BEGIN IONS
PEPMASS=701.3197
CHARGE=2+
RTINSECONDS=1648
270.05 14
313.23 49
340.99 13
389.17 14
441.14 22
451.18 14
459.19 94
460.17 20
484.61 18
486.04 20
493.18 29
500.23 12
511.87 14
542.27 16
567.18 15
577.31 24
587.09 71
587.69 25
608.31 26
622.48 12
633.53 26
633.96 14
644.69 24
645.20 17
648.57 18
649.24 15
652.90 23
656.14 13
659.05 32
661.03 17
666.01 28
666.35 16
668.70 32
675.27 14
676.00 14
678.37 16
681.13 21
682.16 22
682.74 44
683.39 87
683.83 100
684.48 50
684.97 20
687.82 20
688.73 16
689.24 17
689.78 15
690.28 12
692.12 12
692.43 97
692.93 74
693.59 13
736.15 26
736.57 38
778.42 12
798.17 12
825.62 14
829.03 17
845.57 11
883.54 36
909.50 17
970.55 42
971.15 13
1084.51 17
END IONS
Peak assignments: 493.18 y4, 608.31 y5 +D, 736.57 y6 +K, 883.54 y7 +F, 970.55 y8 +S, 486.04 y8²⁺, 622.48 y10²⁺ +C(cam)I, 666.35 b6, 909.50 b8 +KD, 692.43 prec-H2O²⁺
Peptide candidates:
1. ASC(cam)ISFKDSAC(cam)R, 99%
Modified residues: carbamidomethylation on C3 and carbamidomethylation on C11; Calculated monoisotopic mass: 1400.6177 Da; Precursor mass error: +5.1 ppm; Share of listed intensity explained: 19%; Neutral mass: 1400.625 Da; Order not fixed by the main ion series: A1-S2, C3-I4, S9-R12

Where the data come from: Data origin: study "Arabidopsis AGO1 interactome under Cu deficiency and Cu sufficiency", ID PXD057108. The sample under study is from Arabidopsis thaliana. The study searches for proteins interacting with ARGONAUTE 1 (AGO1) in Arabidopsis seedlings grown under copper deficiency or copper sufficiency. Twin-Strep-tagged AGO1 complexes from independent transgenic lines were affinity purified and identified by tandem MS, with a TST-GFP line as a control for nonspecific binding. Protease: trypsin. Mass spectrometer: Orbitrap Fusion. Fragmentation method: CID. Fragments were measured at unit resolution, so match them within 0.5 m/z.